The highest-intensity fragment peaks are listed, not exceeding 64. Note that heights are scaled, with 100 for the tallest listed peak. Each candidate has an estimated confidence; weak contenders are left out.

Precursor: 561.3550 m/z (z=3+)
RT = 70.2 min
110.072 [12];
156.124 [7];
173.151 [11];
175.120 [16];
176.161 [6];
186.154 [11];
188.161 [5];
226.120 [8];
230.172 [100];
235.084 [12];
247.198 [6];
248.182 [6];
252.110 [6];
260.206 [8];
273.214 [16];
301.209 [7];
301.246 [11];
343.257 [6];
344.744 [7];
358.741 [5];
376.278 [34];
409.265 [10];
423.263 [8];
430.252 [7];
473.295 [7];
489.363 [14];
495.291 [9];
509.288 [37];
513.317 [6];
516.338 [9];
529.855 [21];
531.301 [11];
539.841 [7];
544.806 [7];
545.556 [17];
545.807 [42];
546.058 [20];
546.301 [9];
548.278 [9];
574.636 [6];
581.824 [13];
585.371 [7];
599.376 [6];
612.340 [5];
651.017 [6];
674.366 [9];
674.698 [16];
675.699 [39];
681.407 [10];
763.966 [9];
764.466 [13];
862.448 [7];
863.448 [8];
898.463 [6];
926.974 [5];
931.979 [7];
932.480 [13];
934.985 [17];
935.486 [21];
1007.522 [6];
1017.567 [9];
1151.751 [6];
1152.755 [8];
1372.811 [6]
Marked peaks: 230.172 -> whole tag, 175.120 -> y1, 273.214 -> a1, 531.301 -> b3, 1152.755 -> y8+i, 430.252 -> b2, 585.371 -> b7(2+), 301.209 -> b1, 513.317 -> y4, 1151.751 -> y8
What it could be:
1) (+229.16)-AETPLAK(+229.16)PQIR (0.90)
Chemical formula: C70[13C]8H134N18[15N]2O20 | Precursor error: +8.3 ppm | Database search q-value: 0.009 | Taxon: Desulfitobacterium hafniense | Measured neutral mass: 1681.043 Da | Order taken from the database: P4-K7, P8-I10

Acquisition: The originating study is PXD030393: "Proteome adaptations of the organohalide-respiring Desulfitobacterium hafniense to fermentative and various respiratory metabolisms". This one is from Desulfitobacterium hafniense DCB-2. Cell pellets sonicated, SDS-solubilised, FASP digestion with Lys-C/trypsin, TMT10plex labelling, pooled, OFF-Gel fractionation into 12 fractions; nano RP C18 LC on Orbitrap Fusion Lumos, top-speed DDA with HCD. Conditions of this sample: strain: DCB-2; material: cells; extract: OFF-Gel peptide fraction; fraction: 12. Peptides were produced with trypsin as the protease. Spectra were acquired by HCD fragmentation; the instrument was Orbitrap Fusion Lumos.